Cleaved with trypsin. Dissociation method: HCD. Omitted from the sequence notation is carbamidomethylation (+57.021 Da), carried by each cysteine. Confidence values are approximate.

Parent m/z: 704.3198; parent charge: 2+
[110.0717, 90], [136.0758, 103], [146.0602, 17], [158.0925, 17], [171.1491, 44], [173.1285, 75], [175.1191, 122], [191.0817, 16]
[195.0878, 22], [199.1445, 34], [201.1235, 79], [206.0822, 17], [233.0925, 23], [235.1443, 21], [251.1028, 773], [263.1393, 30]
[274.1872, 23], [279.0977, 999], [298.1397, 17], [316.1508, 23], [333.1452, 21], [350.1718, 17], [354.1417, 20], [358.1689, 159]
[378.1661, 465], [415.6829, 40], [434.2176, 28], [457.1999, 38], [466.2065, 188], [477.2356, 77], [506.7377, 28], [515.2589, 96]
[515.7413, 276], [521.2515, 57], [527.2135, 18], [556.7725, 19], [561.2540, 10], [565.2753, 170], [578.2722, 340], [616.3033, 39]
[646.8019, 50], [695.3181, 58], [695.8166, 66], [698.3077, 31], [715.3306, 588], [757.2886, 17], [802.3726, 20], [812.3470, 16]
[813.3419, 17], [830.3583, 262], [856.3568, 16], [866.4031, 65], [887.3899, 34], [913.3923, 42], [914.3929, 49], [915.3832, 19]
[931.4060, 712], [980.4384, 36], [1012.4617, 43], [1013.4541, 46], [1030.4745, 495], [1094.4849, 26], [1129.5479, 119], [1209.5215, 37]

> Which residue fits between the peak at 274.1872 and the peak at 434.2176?
The gap equals 160.0304 and corresponds to cysteine (C) with carbamidomethylation, which has a residue mass of 160.0306.

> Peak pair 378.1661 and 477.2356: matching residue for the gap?
A difference of 99.0695 is observed; it matches valine (V), residue mass 99.0684.

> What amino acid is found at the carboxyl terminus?
Arginine, symbol R.

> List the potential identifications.
N[Deamidated]YVVTDHGSCVR (0.99)

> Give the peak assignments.
175.1191 [y1] | 274.1872 [y2] | 434.2176 [y3] | 521.2515 [y4] | 715.3306 [y6] | 358.1689 [y6++] | 931.4060 [y8] | 466.2065 [y8++] | 1030.4745 [y9] | 515.7413 [y9++] | 1129.5479 [y10] | 565.2753 [y10++] | 646.8019 [y11++] | 279.0977 [b2] | 378.1661 [b3] | 477.2356 [b4] | 887.3899 [b8] | 158.0925 [y1-NH3] | 698.3077 [y6-NH3] | 913.3923 [y8-H2O] | 457.1999 [y8-H2O++] | 1012.4617 [y9-H2O] | 1013.4541 [y9-NH3] | 506.7377 [y9-H2O++] | 561.2540 [b5-NH3] | 813.3419 [b7-NH3] | 251.1028 [a2] | 350.1718 [a3] | 695.3181 [precursor-H2O++] | 171.1491 [int(VV-CO)] | 173.1285 [int(VT-CO)] | 195.0878 [int(HG)] | 199.1445 [int(VV)] | 201.1235 [int(VT)] | 235.1443 [int(YV-CO)] | 263.1393 [int(YV)] | 298.1397 [int(VTD-H2O)] | 316.1508 [int(VTD)] | 354.1417 [int(TDH)] | 110.0717 [imm(H)] | 136.0758 [imm(Y)] | 695.8166 [precursor-H2O++ isotope] | 914.3929 [y8-H2O isotope]

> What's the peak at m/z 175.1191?
You are looking at y1 at m/z 175.1191, which corresponds to the last residue (R), charge 1+.

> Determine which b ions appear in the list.
b2, b3, b4 and b8.

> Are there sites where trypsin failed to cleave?
Zero missed sites.

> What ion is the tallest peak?
What appears at m/z 279.0977 is b2, namely the first 2 residues (NY), charge 1+.